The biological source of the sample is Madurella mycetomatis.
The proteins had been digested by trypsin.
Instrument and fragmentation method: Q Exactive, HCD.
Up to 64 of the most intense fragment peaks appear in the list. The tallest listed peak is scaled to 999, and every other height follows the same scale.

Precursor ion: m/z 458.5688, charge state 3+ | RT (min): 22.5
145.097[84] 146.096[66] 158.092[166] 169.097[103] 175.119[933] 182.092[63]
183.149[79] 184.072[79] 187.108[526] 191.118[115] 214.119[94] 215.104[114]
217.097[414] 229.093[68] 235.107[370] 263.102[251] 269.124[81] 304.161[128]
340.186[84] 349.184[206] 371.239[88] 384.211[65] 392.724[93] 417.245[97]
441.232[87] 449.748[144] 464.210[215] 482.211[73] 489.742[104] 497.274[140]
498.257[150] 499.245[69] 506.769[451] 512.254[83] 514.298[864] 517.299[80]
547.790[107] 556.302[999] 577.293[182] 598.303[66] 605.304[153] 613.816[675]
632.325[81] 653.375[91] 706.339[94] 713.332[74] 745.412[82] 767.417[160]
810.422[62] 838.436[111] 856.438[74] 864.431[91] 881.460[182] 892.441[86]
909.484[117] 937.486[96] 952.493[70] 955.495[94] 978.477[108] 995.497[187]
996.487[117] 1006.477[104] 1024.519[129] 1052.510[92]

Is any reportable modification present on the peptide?
No modification to report.

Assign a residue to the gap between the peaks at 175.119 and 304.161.
The interval measures 129.042 and matches glutamate (E), residue mass 129.043.

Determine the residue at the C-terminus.
That is arginine (R).

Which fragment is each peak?
158.092 is y1-NH3, 175.119 is y1, 187.108 is internal DV-CO, 214.119 is internal VN, 215.104 is internal DV, 229.093 is internal NN, 235.107 is a2, 263.102 is b2, 304.161 is y2, 340.186 is internal PLE, 384.211 is y6-NH3²⁺, 392.724 is y6²⁺, 417.245 is y3, 441.232 is y7-NH3²⁺, 449.748 is y7²⁺, 497.274 is y4-NH3, 498.257 is y8-NH3²⁺, 506.769 is y8²⁺, 514.298 is y4, 547.790 is y9-NH3²⁺, 556.302 is y9²⁺, 605.304 is y10-NH3²⁺, 613.816 is y10²⁺, 653.375 is y5-NH3, 767.417 is y6-NH3, 881.460 is y7-NH3, 995.497 is y8-NH3

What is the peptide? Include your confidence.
{"FDVNNNRPLER": "secure"}